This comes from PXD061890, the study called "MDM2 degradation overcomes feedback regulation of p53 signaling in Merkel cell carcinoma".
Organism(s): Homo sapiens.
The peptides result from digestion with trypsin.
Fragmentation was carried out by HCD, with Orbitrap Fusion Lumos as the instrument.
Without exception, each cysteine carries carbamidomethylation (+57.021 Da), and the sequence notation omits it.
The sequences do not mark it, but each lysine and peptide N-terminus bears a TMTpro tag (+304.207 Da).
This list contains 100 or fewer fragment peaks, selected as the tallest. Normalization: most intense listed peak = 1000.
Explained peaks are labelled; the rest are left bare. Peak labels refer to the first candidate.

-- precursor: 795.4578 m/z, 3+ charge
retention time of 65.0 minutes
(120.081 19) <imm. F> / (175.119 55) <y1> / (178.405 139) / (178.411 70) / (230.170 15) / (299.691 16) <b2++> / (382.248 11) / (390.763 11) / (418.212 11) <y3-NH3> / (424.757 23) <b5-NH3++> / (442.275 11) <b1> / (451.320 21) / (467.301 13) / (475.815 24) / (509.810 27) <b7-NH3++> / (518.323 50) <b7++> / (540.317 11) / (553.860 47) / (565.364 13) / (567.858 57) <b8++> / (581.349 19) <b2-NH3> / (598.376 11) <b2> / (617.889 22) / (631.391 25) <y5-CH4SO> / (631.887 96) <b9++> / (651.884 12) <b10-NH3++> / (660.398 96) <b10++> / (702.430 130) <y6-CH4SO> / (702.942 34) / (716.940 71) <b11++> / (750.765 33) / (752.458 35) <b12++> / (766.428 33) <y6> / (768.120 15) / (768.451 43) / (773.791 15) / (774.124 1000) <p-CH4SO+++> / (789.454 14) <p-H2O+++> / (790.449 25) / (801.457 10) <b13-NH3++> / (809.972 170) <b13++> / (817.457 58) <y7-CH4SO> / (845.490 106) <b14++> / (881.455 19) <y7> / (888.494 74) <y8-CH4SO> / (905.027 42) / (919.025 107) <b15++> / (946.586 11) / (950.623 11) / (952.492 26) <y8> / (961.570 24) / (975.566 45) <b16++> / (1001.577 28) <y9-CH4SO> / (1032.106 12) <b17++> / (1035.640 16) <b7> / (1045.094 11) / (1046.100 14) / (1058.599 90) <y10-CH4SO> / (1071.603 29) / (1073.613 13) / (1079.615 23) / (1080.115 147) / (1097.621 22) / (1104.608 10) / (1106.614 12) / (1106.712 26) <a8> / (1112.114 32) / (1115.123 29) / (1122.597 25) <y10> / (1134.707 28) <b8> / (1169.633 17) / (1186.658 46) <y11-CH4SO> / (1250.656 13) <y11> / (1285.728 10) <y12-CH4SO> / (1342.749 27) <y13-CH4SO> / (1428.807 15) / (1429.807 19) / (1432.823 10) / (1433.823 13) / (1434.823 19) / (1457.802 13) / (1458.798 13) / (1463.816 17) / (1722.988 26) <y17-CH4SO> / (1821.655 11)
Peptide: HRPIGIGVQGLADAFILM[Oxidation]R
Certainty: confident, 99%
Mods: oxidation on M18; Theoretical neutral mass: 2383.3483 Da; Share of listed intensity explained: 71%; Cleavages seen: 14 of 18; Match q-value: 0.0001; Protein: Ribonucleoside-diphosphate reductase large subunit (RRM1, P23921); Protein's organism: Homo sapiens